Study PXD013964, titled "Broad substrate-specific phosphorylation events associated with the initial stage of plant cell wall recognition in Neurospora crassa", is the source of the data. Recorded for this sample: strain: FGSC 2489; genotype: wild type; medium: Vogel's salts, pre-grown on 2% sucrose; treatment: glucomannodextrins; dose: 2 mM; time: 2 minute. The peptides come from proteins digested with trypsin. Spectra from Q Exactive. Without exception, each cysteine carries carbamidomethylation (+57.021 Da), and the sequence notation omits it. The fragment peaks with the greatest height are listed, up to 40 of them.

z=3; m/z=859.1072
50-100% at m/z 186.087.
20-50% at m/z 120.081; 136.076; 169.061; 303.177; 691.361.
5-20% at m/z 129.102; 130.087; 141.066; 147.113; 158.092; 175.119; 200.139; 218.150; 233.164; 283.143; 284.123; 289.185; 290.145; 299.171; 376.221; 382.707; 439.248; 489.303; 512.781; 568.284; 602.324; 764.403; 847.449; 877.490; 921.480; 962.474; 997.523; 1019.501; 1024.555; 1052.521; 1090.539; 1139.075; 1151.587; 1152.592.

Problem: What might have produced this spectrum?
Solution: ANLPADQRPVLFYAGDGVSDLSAAK
Confidence in the match: 99%

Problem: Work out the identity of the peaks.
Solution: 120.081 Imm-F | 129.102 y1-H2O | 130.087 y1-NH3 | 136.076 Imm-Y | 147.113 y1 | 158.092 a2 | 169.061 b2-NH3 | 186.087 b2 | 200.139 y2-H2O | 218.150 y2 | 284.123 PAD internal | 289.185 y3 | 299.171 b3 | 376.221 y4 | 489.303 y5 | 568.284 PADQR internal | 691.361 y7 | 847.449 y9 | 962.474 y10 | 997.523 y19(2+) | 1019.501 y11 | 1090.539 y12 | 1139.075 y22(2+)

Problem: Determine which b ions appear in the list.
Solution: b2 and b3.